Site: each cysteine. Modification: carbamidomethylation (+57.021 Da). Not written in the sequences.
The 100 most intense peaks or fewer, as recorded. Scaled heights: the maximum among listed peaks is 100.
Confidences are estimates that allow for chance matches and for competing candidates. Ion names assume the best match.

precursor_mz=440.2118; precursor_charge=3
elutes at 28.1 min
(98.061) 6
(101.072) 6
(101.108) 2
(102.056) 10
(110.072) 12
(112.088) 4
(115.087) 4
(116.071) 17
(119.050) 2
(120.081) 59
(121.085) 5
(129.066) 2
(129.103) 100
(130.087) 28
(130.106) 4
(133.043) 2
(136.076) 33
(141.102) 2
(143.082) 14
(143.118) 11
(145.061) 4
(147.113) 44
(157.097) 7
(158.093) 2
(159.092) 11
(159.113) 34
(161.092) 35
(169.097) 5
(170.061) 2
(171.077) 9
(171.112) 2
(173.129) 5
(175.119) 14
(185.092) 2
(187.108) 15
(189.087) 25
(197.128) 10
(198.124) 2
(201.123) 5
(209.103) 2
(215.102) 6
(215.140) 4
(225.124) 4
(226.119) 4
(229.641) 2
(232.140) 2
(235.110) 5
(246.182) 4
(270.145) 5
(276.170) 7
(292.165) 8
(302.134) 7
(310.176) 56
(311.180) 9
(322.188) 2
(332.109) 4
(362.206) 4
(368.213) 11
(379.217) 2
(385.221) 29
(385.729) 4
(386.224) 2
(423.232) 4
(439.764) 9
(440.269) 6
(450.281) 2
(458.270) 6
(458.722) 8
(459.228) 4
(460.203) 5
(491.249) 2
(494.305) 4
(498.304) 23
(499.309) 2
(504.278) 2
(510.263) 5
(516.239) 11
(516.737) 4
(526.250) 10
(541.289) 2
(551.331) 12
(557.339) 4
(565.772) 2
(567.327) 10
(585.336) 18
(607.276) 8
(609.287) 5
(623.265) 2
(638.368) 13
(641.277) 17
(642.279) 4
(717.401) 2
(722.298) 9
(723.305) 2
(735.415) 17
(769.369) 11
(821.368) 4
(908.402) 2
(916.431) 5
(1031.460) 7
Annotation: 101.108 is imm. K | 120.081 is imm. F | 121.085 is imm. F M+1 | 129.103 is y1-H2O | 130.087 is y1-NH3 | 130.106 is y1-H2O M+1 | 136.076 is imm. Y | 147.113 is y1 | 161.092 is a2 | 171.077 is b2-H2O | 189.087 is b2 | 270.145 is b3-H2O | 292.165 is y2-H2O | 302.134 is int SVD | 310.176 is y2 | 311.180 is y2 M+1 | 332.109 is int DTD | 458.722 is y7²⁺ | 459.228 is y7²⁺ M+1 | 460.203 is int KDTD | 516.239 is y8²⁺ | 516.737 is y8²⁺ M+1 | 526.250 is y4 | 565.772 is y9²⁺ | 609.287 is y10²⁺ | 623.265 is y5-H2O | 641.277 is y5 | 642.279 is y5 M+1 | 769.369 is y6 | 1031.460 is y8
Proposed peptides:
1. TSVDFKDTDYK | very strong
Precursor error: +3.6 ppm; Bonds covered: 9 of 10; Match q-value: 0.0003; From protein: Cytosolic purine 5'-nucleotidase (NT5C2, P49902); Species: Homo sapiens; Measured neutral mass: 1317.614 Da; Order not fixed by the main ion series: T8-D9

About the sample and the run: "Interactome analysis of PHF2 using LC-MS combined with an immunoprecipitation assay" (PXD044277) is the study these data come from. The specimen is from Homo sapiens. Experimental condition: strain: HepG2; material: cells; genotype: overexpression of Flag/SBP-tagged PHF2; extract: anti-Flag affinity pull-down; treatment: bait: Flag/SBP-PHF2. Digest: trypsin. Instrument: Q Exactive, HCD.